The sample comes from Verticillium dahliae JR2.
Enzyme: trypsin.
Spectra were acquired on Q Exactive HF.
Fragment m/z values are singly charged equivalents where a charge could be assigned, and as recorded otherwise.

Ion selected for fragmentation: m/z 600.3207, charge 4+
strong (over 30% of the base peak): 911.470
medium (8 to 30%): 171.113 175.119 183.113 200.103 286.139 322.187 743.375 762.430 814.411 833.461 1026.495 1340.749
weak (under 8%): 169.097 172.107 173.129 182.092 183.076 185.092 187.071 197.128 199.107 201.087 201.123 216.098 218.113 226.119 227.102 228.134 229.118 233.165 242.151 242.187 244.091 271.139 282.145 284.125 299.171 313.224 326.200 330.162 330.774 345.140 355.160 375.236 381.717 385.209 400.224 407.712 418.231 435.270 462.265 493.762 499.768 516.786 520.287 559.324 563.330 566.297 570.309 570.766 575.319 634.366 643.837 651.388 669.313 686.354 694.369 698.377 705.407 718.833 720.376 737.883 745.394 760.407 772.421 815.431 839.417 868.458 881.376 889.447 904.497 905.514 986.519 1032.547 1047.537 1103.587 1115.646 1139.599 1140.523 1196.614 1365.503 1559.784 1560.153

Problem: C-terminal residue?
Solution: Arginine, written R.

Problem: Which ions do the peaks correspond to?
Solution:
y1	175.119
y3	375.236
y4	462.265
y6	686.354
y7	743.375
y8	814.411
y8²⁺	407.712
y9	911.470
y10	1026.495
y11	1139.599
y12	1196.614
b3	322.187
b4	435.270
b5	563.330
b6	634.366
b7	762.430
b7²⁺	381.717
b8	833.461
b9	904.497
b10	1032.547
b10²⁺	516.786
b11	1103.587
b7-NH3	745.394
b22-NH3²⁺	1047.537
int. PA	169.097
int. AV	171.113
int. QA-CO	172.107
int. SL-CO	173.129
int. SL-H2O	183.113
int. QA	200.103
int. SL	201.123
int. AGS	216.098
int. PAG	226.119
int. AVG	228.134
int. ID	229.118
int. LQ	242.151
int. AQA	271.139
int. DPA	284.125
int. GID	286.139
int. QAV	299.171
int. VGID	385.209

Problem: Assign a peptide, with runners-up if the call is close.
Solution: LAHLQAQAAQAVGIDPAGSHSSLR
Reliability: 99%

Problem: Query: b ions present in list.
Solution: b3, b4, b5, b6, b7, b8, b9, b10 and b11.

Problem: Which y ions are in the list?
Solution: y1, y3, y4, y6, y7, y8, y9, y10, y11 and y12.

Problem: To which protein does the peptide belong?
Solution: cAMP-independent regulatory protein pac2 (BJF96_g6865, A0AA45AK31), residues 330 to 353.

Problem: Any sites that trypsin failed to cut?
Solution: The peptide contains none.